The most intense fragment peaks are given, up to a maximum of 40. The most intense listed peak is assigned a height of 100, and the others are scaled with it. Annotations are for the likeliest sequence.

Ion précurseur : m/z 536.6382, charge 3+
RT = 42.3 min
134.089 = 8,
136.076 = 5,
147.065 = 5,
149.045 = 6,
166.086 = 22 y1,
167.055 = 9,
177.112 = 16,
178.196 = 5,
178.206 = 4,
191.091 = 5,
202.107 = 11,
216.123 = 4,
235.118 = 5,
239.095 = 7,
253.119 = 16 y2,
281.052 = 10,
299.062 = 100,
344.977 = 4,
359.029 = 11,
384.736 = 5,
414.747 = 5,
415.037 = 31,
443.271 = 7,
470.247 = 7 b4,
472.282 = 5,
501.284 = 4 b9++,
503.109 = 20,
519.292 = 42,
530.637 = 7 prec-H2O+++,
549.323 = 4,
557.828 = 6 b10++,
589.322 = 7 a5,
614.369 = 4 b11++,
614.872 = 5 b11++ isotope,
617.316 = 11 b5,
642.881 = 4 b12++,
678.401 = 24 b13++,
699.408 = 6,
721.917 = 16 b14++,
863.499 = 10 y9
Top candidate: RQANFKGAKLLGASF, probability 0.99
Modified residues: none
Chemical formula: C73H118N22O19
Precursor mass error: -1.0 ppm
Explained intensity: 30%
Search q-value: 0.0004
Organism: Physcomitrium patens
Observed mass: 1606.893 Da
Order not shown by the fragments: R1-N4, G7-K9

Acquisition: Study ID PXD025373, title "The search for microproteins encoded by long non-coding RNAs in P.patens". Origin (species): Physcomitrium patens. Sample details: material: gametophore; extract: endogenous peptides. Enzyme field: none; sample not digested. Instrument: Q Exactive HF (fragmentation by HCD).